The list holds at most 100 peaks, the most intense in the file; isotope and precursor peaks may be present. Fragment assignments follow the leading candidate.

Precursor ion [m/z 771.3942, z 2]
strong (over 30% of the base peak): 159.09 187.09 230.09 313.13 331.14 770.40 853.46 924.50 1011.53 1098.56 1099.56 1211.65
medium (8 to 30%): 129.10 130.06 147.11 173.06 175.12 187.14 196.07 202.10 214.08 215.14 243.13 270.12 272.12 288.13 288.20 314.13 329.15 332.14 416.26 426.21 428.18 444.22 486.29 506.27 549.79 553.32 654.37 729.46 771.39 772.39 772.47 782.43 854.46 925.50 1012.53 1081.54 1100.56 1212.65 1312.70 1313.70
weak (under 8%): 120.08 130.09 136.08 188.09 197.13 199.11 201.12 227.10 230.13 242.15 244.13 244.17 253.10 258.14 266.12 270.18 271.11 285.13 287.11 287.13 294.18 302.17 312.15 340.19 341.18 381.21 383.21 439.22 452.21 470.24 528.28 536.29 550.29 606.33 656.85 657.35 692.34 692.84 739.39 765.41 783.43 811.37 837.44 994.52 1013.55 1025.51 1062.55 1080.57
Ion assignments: 159.09 = W immonium, 175.12 = y1, 187.14 = int. TL-CO, 197.13 = int. TL-H2O, 201.12 = int. LS, 202.10 = a1, 215.14 = int. TL, 230.09 = b1, 242.15 = int. QL, 266.12 = int. HQ, 288.20 = y2, 302.17 = int. TLS, 313.13 = b2-H2O, 314.13 = b2-H2O M+1, 331.14 = b2, 332.14 = b2 M+1, 383.21 = y6-NH3++, 416.26 = y3, 426.21 = b3-H2O, 444.22 = b3, 506.27 = y9++, 536.29 = y4-NH3, 549.79 = y10++, 550.29 = y10++ M+1, 553.32 = y4, 606.33 = y11++, 654.37 = y5, 656.85 = y12++, 657.35 = y12++ M+1, 771.39 = p++, 782.43 = y6, 783.43 = y6 M+1, 853.46 = y7, 854.46 = y7 M+1, 924.50 = y8, 925.50 = y8 M+1, 1011.53 = y9, 1012.53 = y9 M+1, 1081.54 = y10-NH3, 1098.56 = y10, 1099.56 = y10 M+1, 1100.56 = y10 M+2, 1211.65 = y11, 1212.65 = y11 M+1, 1312.70 = y12, 1313.70 = y12 M+1
Best match: [+43.0058]-WTLSSAAQTHQLR - 99%
Calculated mass: 1540.7746 Da | Protein match: GEM-interacting protein (GMIP, Q9P107) | Position in protein: 485-497 | Organism: Homo sapiens

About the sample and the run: In terms of species, the sample is from Homo sapiens. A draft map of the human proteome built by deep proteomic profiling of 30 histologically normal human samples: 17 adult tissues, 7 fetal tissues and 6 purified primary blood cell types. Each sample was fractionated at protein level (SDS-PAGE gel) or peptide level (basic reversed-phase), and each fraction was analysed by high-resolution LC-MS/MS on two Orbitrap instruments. The sample: clinical group: histologically normal; time: adult; material: monocytes; extract: basic reversed-phase peptide fractionation; method: basic reversed-phase fractionation, LTQ Orbitrap Elite; fraction: 25. Proteolytic enzyme: trypsin. Peptides were fragmented with HCD.